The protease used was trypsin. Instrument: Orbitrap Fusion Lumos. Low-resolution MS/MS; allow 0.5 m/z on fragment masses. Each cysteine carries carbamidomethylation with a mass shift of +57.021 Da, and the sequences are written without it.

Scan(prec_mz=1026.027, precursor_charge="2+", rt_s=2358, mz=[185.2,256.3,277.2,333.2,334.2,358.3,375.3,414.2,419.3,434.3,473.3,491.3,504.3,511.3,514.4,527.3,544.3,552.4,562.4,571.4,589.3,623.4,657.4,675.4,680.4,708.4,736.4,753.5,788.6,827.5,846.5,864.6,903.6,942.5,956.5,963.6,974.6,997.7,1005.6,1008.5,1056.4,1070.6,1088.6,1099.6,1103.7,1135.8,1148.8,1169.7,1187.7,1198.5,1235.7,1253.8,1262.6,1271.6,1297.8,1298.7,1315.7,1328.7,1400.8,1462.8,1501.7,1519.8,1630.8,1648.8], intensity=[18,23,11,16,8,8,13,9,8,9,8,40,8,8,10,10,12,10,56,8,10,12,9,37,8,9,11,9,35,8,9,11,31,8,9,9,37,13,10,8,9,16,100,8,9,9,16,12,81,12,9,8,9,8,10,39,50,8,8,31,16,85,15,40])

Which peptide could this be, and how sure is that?
1. LAAFEGFQVNADLLAGTDAK (99%)

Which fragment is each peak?
* 185.2 = b2
* 256.3 = b3
* 333.2 = y3
* 375.3 = a4
* 434.3 = y4
* 473.3 = y5-18
* 491.3 = y5
* 504.3 = a5
* 514.4 = b5-18
* 544.3 = y6-18
* 562.4 = y6
* 571.4 = b6-18
* 589.3 = b6
* 657.4 = y7-18
* 675.4 = y7
* 708.4 = a7
* 736.4 = b7
* 788.6 = y8
* 846.5 = b8-18
* 864.6 = b8
* 903.6 = y9
* 956.5 = y10-18
* 963.6 = b9
* 974.6 = y10
* 1070.6 = y11-18
* 1088.6 = y11
* 1169.7 = y12-18
* 1187.7 = y12
* 1235.7 = a12
* 1297.8 = y13-18
* 1298.7 = y13-17
* 1315.7 = y13
* 1462.8 = y14
* 1501.7 = y15-18
* 1519.8 = y15
* 1630.8 = y16-18
* 1648.8 = y16

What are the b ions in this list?
b2, b3, b6, b7, b8 and b9.

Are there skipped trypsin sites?
No, none.

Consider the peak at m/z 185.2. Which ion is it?
The signal at m/z 185.2 is annotated b2: the first 2 residues (LA), charge 1+.